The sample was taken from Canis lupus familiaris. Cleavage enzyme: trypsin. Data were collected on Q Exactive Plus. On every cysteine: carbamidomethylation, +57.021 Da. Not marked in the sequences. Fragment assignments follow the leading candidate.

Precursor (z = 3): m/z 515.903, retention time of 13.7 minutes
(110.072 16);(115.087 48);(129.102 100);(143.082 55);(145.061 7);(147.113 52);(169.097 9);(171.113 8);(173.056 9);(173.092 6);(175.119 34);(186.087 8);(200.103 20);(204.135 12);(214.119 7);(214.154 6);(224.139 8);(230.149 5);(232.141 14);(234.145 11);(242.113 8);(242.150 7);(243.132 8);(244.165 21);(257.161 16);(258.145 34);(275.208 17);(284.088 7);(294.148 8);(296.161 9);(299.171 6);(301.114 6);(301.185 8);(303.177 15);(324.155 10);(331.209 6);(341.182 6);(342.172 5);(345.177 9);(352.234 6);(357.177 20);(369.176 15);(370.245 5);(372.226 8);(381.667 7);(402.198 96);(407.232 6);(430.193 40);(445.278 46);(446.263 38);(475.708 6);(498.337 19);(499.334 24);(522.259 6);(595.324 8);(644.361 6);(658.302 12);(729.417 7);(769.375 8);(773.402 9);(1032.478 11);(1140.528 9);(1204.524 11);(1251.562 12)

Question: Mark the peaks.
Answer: 147.113 y1+; 294.148 y2+; 407.232 y3+; 522.259 y4+; 1032.478 y9+; 1204.524 y11+; 143.082 b2+; 214.119 b3+; 129.102 y1-H2O+; 230.149 y2-CH4SO+; 595.324 y5-CH4SO+; 1140.528 y11-CH4SO+; 115.087 a2+; 301.114 int QGD; 110.072 imm(H)

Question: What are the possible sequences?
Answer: AAAQGDGSTQHDLM[+15.9949]K
ID confidence: 99%
Also possible: n/a

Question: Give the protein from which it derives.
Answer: Fatty acid synthase (A0A8C0RN63), residues 2328 to 2342 (other genes whose proteins hold it: 3).

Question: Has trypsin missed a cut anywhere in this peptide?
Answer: The peptide contains none.